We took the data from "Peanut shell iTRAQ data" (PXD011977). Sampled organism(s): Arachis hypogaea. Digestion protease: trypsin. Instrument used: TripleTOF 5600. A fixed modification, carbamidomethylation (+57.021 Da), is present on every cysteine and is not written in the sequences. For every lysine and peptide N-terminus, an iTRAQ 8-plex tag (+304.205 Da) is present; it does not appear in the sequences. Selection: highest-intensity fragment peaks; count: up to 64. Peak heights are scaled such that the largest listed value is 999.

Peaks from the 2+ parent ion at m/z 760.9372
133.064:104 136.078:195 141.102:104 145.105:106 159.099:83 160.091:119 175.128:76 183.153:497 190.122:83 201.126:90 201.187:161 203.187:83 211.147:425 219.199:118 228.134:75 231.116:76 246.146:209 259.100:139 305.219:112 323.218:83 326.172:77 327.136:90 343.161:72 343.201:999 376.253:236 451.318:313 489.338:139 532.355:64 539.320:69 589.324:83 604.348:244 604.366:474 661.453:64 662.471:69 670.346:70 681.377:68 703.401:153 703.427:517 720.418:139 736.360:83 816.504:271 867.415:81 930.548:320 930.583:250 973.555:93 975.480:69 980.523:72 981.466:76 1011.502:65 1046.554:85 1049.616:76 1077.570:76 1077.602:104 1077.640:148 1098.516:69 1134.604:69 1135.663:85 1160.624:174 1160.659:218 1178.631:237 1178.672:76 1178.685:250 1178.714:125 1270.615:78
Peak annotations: [(133.064, "y1"), (246.146, "y2"), (343.201, "y3"), (376.253, "b1"), (489.338, "b2"), (604.366, "b3"), (703.427, "b4"), (816.504, "b5"), (930.548, "b6"), (1077.640, "b7"), (1178.672, "b8"), (228.134, "y2-H2O"), (326.172, "y3-NH3"), (1160.659, "b8-H2O")]
Best hit: ALDVLNFTPLN (0.95)
Chemical formula: C63[13C]7H113N16[15N]O20
Precursor error: +3.0 ppm
Share of listed intensity explained: 38%
Bonds covered: 10 of 10
Specificity: one end was not made by the enzyme